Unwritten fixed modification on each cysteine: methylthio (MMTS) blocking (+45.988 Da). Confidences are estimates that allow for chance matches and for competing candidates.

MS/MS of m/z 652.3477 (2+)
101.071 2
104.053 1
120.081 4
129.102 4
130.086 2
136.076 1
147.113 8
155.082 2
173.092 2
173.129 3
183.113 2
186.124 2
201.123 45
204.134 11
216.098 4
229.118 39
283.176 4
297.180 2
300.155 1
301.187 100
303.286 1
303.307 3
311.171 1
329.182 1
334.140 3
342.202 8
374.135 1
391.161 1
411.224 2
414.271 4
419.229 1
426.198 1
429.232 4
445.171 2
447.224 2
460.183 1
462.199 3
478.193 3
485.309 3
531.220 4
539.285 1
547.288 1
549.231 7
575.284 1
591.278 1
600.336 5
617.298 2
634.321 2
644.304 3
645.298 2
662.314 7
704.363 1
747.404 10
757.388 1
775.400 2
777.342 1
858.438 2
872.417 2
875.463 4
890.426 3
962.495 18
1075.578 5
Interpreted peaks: 147.113 (y1+ +K); 204.134 (y2+ +G); 301.187 (y3+ +P); 414.271 (y4+ +I); 485.309 (y5+ +A); 600.336 (y6+ +D); 747.404 (y7+ +F); 875.463 (y8+ +Q); 962.495 (y9+ +S); 1075.578 (y10+ +L); 229.118 (b2+ +DL); 342.202 (b3+ +L); 429.232 (b4+ +S); 704.363 (b6+ +QF); 890.426 (b8+ +DA); 129.102 (y1-H2O+); 130.086 (y1-NH3+); 186.124 (y2-H2O+); 283.176 (y3-H2O+); 858.438 (y8-NH3+); 411.224 (b4-H2O+); 539.285 (b5-H2O+); 872.417 (b8-H2O+); 201.123 (a2+); 155.082 (PG internal); 216.098 (SQ internal); 300.155 (DAI internal); 311.171 (LSQ-H2O internal); 329.182 (LSQ internal); 334.140 (FDA internal); 391.161 (QFD internal); 447.224 (FDAI internal); 462.199 (QFDA internal); 478.193 (SQFD internal); 101.071 (immonium Q); 120.081 (immonium F)
Proposed peptide: DLLSQFDAIPGK, 99%
Bond coverage: 10 of 11
Source protein: MORC family CW-type zinc finger protein 4 (Morc4, Q8BMD7)
Taxon: Mus musculus
Precursor neutral mass: 1302.681 Da

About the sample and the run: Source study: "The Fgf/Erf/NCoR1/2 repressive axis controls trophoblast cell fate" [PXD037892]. Derived from Mus musculus. The sample: strain: TSGFP trophoblast stem cell line; material: trophoblast stem cells; genotype: Tbl1x-3xFlag overexpression; treatment: PD0325901; dose: 3 µM; extract: anti-FLAG co-immunoprecipitation of nuclear extract, on-bead digest; method: Q Exactive HF. The peptides result from digestion with trypsin. These are HCD spectra.